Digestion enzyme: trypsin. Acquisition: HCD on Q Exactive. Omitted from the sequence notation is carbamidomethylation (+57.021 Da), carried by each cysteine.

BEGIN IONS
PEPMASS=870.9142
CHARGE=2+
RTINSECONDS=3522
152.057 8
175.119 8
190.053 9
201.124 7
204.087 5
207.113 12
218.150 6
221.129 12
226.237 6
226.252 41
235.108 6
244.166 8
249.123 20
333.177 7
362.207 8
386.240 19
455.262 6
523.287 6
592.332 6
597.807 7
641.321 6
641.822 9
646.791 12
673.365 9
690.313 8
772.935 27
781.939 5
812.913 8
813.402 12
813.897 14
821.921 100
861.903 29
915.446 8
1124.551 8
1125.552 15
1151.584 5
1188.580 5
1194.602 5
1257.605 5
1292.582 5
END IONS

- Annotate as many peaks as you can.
  218.150 y2+ +AK; 386.240 y4+ +PA; 915.446 y8+; 1292.582 y11+ +PLS[Phospho]; 646.791 y11++; 690.313 y12++ +S; 249.123 b2+ +TF; 362.207 b3+ +I; 1188.580 b10+; 201.124 y2-NH3+; 455.262 y5-H3PO4+; 1194.602 y11-H3PO4+; 597.807 y11-H3PO4++; 641.321 y12-H3PO4++; 1257.605 b11-H3PO4+; 221.129 a2+; 821.921 precursor-H3PO4++; 861.903 precursor-H2O++; 641.822 y12-H3PO4++ iso1

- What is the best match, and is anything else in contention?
  TFISPLS[Phospho]PHKS[Phospho]PAAK
Reliability: 99%

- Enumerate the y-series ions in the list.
  y2, y4, y8, y11 and y12.

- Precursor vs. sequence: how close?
  Error in ppm: +5.1 (calculated m/z 870.9097).

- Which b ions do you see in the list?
  b2, b3 and b10.